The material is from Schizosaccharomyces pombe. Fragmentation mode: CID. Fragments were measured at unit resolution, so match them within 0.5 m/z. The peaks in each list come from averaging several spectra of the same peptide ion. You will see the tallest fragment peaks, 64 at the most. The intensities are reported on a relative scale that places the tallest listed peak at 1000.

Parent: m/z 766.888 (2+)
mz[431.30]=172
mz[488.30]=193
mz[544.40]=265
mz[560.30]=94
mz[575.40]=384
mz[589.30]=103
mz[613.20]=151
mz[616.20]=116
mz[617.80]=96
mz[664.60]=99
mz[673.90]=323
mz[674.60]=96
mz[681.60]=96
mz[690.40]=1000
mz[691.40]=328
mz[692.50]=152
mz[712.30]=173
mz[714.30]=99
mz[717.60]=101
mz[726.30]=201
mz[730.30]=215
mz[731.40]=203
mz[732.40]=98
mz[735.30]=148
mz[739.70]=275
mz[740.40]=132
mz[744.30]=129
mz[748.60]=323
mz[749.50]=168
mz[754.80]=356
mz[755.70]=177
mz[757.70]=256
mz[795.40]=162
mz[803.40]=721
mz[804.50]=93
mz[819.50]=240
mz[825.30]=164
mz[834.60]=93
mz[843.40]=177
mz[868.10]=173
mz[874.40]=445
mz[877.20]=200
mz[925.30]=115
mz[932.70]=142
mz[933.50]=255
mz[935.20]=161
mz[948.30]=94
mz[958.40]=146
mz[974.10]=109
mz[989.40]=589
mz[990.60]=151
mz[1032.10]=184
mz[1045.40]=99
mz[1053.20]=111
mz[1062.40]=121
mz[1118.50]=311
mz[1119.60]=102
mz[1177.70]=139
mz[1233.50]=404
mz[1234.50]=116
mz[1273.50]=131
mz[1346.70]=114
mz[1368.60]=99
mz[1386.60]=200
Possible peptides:
- VSLDEDALDSDIIK | 0.99
Mods: none
Formula: C65H109N15O27
Monoisotopic mass: 1531.7617 Da
Bonds covered: 11 of 13
Protein's organism: Schizosaccharomyces pombe
Fragment annotation:
y4: 488.30
y5: 575.40
y12^2: 673.90
y6: 690.40
y6 13C: 691.40
b7-H2O: 712.30
b7: 730.30
precursor-H2O^2: 757.70
y7: 803.40
y7 13C: 804.50
b8-H2O: 825.30
b8: 843.40
y8: 874.40
b9: 958.40
y9: 989.40
y9 13C: 990.60
b10: 1045.40
y10: 1118.50
y10 13C: 1119.60
y11: 1233.50
y11 13C: 1234.50
b12: 1273.50
y12: 1346.70
b13-H2O: 1368.60
b13: 1386.60